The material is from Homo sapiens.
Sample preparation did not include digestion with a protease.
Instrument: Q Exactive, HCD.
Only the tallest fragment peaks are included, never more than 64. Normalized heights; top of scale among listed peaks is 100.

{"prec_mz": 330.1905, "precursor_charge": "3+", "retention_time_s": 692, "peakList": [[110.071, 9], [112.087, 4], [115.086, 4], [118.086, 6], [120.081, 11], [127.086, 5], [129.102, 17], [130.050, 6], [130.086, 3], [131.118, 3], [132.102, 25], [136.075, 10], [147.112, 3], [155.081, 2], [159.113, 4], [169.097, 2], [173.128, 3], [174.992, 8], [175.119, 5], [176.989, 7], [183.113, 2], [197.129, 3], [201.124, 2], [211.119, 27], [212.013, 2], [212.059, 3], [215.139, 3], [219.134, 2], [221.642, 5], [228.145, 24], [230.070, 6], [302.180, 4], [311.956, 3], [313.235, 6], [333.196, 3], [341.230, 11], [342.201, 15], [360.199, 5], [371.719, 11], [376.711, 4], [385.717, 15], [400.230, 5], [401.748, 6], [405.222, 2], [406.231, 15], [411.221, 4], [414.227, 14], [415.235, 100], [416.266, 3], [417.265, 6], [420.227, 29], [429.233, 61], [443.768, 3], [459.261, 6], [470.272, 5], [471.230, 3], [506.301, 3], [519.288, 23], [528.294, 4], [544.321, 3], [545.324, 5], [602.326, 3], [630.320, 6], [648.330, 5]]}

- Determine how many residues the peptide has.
  Residue count: 9.

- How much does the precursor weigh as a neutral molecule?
  In daltons, 987.550, from (m/z − 1.00728) × 3.

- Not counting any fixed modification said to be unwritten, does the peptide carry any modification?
  No, there is none to report.

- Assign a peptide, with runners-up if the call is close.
  ARLEGRSSL - high

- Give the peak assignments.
  R-NH3 immonium 112.087; y(1) 132.102; y(2)-H2O 201.124; b(2)-NH3 211.119; y(2) 219.134; b(2) 228.145; a(3) 313.235; b(6)-H2O++ 333.196; b(3) 341.230; b(6)++ 342.201; b(7)-H2O++ 376.711; b(7)++ 385.717; b(8)-H2O++ 420.227; b(8)++ 429.233; y(8)++ 459.261; b(4) 470.272; y(5) 519.288; y(6)-H2O 630.320; y(6) 648.330

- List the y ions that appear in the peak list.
  y1, y2, y5, y6 and y8.